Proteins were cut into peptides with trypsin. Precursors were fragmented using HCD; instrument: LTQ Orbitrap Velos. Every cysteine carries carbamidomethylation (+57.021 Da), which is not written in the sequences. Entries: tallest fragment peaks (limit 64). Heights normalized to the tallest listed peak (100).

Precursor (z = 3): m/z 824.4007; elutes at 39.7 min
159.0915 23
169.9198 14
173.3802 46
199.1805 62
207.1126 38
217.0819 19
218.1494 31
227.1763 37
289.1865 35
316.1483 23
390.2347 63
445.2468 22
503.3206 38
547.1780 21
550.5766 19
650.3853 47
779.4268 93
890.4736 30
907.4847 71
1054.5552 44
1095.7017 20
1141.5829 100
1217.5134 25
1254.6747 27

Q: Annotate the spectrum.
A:
y2 +AK: 218.15
y3 +A: 289.19
y4 +T: 390.23
y5 +L: 503.32
y6 +F: 650.39
y7 +E: 779.43
y8 +Q: 907.48
y9 +F: 1054.56
y10 +S: 1141.58
y11 +I: 1254.67
b2 +LI: 227.18
b12: 1217.51
y8-H2O++: 445.25
a2: 199.18
int. SE: 217.08
int. SEV: 316.15

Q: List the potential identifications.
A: LISEVDSDGDGEISFQEFLTAAK [0.99]